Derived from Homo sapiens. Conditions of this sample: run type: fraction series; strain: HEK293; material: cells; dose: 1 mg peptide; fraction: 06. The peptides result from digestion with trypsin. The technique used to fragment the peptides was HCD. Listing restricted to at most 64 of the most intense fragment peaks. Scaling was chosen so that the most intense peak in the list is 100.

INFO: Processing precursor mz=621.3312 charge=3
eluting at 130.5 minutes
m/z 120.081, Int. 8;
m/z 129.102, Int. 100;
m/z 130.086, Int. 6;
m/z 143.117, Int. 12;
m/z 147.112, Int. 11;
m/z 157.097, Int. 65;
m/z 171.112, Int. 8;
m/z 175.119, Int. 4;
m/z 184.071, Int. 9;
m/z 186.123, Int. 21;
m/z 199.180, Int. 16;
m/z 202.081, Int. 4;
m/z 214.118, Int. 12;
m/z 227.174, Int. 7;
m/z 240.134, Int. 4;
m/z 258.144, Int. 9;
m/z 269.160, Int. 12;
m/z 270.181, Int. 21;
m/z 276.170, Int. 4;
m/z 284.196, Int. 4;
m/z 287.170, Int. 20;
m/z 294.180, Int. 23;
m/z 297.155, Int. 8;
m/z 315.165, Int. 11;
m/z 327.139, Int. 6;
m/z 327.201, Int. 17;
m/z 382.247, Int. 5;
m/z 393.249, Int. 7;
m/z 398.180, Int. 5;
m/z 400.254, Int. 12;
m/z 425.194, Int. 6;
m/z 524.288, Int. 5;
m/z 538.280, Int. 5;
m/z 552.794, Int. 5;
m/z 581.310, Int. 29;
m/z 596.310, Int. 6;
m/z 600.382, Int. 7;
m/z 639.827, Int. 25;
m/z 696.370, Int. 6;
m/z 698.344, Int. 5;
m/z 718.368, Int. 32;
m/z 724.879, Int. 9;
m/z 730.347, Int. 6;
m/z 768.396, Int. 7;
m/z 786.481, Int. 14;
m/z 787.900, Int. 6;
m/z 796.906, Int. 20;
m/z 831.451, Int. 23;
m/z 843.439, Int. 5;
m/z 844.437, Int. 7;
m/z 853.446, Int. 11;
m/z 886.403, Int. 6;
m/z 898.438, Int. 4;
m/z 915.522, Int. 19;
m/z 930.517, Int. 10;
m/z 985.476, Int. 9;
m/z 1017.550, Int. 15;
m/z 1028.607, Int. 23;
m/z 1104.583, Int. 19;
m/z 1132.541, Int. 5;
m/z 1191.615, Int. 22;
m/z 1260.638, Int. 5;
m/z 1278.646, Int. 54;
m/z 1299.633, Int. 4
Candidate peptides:
1) [+43.0058]-ILGSGISSSSVLHGMVFK [99%]
Formula: C82H136N22O25S
Calculated mass: 1860.9768 Da
Matched intensity: 73%
Cleavages seen: 17 of 17
Protein's organism: Homo sapiens
Interpreted peaks: a1 129.102; b1 157.097; y12 1278.646; y6 718.368; y5 581.310; y12^2 639.827; y7 831.451; y2 294.180; y11 1191.615; b2 270.181; y16^2 796.906; y10 1104.583; b3 327.201; y9 1017.550; LG-CO internal 143.117; LGSG internal 315.165; y17^2 853.446; y1 147.112; y8 930.517; LGS internal 258.144; GSG-H2O internal 184.071; y14^2 724.879; LG internal 171.112; imm(F) 120.081; y15^2 768.396; y17-H2O^2 844.437; y3 393.249; HGMV internal 425.194; y1-NH3 130.086; y11^2 596.310; y16-H2O^2 787.900; y13^2 696.370; y4 524.288; y10^2 552.794; y12-H2O 1260.638; LGS-H2O internal 240.134; GSG internal 202.081; y2-H2O 276.170